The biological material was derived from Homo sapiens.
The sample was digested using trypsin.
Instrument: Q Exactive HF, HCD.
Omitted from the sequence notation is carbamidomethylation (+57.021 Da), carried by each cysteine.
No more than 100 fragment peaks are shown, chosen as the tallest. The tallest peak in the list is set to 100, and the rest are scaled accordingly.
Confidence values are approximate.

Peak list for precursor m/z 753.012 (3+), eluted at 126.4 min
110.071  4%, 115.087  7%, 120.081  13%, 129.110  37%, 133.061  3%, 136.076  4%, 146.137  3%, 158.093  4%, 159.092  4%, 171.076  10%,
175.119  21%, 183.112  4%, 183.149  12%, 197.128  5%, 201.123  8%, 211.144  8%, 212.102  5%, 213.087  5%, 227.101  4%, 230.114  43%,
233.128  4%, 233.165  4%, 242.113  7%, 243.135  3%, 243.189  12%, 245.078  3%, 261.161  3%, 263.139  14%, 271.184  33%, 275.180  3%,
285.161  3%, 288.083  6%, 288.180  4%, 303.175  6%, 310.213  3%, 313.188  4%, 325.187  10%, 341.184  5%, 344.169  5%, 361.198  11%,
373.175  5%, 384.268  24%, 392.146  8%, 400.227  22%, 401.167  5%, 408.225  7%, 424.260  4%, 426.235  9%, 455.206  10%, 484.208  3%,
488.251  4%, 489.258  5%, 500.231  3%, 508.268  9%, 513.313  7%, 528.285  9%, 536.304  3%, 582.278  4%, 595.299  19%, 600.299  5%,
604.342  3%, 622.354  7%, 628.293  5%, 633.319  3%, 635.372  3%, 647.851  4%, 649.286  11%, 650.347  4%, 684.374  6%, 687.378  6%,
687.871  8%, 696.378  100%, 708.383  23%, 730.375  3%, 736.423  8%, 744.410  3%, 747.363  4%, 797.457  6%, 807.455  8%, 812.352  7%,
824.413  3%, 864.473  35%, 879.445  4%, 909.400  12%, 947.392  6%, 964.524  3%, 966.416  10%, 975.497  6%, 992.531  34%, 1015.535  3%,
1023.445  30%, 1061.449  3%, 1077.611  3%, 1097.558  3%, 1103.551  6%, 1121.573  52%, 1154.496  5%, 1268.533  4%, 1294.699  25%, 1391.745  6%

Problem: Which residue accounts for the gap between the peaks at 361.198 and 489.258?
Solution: The residue mass of glutamine (Q) is 128.059, which matches the gap of 128.060.

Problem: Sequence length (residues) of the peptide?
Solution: It has 20 residues.

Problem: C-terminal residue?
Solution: R = arginine.

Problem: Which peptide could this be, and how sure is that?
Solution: TSAPSGVFLENMGGPYCQWR
Reliability: 0.99

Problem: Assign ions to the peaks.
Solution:
mz,ion
175.119,y1+
361.198,y2+
489.258,y3+
649.286,y4+
812.352,y5+
909.400,y6+
455.206,y6++
966.416,y7+
1023.445,y8+
1154.496,y9+
1268.533,y10+
600.299,b7+
747.363,b8+
1103.551,b11+
158.093,y1-NH3+
344.169,y2-NH3+
171.076,b2-H2O+
242.113,b3-H2O+
120.081,immonium F
136.076,immonium Y
159.092,immonium W

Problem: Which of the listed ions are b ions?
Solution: b7, b8 and b11.

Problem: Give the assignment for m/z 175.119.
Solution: Peak at m/z 175.119, assigned y1+: the last residue (R), charge 1+.